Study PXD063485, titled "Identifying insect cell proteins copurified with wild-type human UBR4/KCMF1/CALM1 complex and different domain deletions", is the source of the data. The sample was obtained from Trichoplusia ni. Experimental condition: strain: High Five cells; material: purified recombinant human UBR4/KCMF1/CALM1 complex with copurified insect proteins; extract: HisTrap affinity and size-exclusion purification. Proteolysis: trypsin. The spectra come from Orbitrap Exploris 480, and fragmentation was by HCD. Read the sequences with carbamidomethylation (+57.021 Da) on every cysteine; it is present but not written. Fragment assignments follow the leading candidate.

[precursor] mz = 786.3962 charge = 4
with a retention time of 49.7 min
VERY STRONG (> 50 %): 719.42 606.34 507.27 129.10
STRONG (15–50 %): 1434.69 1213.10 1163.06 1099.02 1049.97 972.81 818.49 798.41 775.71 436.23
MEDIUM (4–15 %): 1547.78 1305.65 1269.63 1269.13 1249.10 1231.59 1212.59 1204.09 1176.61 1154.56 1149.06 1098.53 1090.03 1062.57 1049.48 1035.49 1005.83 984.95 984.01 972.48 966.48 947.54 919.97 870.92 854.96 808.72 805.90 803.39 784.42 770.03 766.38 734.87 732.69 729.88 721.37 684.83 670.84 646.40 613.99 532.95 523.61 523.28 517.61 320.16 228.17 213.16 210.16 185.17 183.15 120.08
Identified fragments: 120.08: imm F, 185.17: internal VL-CO, 210.16: b2-H2O, 213.16: internal VL, 228.17: b2, 320.16: internal TAF, 436.23: y4, 507.27: y5, 606.34: y6, 646.40: b6, 719.42: y7, 721.37: b13-NH3 2+, 729.88: b13 2+, 732.69: b19 3+, 775.71: b20 3+, 798.41: b14 2+, 808.72: b21 3+, 818.49: y8, 854.96: b15 2+, 947.54: y9, 972.48: y26 3+, 972.81: y26 3+ iso1, 984.01: b17 2+, 1062.57: y10, 1090.03: b19-NH3 2+, 1098.53: b19 2+, 1154.56: b20-NH3 2+, 1163.06: b20 2+, 1176.61: y11, 1204.09: b21-NH3 2+, 1212.59: b21 2+, 1213.10: b21 2+ iso1, 1249.10: y22 2+, 1269.13: b22 2+, 1269.63: b22 2+ iso1, 1305.65: y12, 1434.69: y13, 1547.78: y14
ID: KVTAFVPRDGCLNHIEENDEVLVAGFGR [99%]
Elemental formula: C137H216N40O43S
Theoretical neutral mass: 3141.5666 Da
Intensity explained: 66%
Backbone bonds with an ion: 14 of 27
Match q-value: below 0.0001
Species: Trichoplusia ni
Order not shown by the fragments: K1-V2, T3-V6, P7-N13, G25-R28